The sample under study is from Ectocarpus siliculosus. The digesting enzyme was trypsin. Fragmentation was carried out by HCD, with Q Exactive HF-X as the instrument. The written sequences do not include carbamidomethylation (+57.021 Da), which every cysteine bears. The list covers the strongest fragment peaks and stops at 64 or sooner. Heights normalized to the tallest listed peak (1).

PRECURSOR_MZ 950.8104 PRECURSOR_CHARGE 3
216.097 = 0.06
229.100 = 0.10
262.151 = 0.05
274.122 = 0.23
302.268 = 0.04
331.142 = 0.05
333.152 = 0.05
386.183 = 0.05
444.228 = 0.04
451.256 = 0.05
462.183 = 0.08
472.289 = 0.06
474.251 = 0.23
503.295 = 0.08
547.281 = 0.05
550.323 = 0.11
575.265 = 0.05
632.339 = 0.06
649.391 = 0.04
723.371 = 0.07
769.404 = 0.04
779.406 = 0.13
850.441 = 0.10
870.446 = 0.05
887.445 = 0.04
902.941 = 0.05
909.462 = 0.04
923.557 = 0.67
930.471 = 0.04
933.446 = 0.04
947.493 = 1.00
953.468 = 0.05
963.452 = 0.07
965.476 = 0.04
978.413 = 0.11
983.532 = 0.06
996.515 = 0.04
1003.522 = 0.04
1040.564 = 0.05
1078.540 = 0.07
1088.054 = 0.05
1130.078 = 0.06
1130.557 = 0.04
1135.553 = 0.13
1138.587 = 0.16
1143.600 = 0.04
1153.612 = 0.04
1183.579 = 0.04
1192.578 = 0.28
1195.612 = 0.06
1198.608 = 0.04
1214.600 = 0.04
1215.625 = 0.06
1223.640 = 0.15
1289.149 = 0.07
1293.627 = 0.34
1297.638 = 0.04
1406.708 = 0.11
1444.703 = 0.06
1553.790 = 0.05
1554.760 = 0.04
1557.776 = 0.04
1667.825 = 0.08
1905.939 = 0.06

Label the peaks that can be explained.
y2 +SR	262.15
y4 +QI	503.30
y5 +E	632.34
y6 +F	779.41
y7 +A	850.44
y8 +P	947.49
y8 2+	474.25
y9 +M	1078.54
y10 +G	1135.55
y11 +G	1192.58
y12 +T	1293.63
y13 +L	1406.71
y14 +F	1553.79
y15 +N	1667.83
y16 2+ +H	902.94
y17 +T	1905.94
y17 2+	953.47
y20 2+ +GLV	1088.05
y21 2+ +T	1138.59
y23 2+ +GI	1223.64
y24 2+ +M	1289.15
b3 +AAM	274.12
b5 +MG	462.18
b6 +I	575.27
b12	1183.58
b13 +N	1297.64
b14 +F	1444.70
b15 +L	1557.78
y8-NH3	930.47
y21-NH3 2+	1130.08
TGG internal	216.10
MP internal	229.10

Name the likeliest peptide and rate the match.
AAMMGITGLVTHNFLTGGMPAFEQISR, probability 99%

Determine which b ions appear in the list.
b3, b5, b6, b12, b13, b14 and b15.

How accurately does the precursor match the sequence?
A theoretical m/z of 950.8082 puts the error at +2.4 ppm.

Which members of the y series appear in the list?
y2, y4, y5, y6, y7, y8, y9, y10, y11, y12, y13, y14, y15, y16, y17, y20, y21, y23 and y24.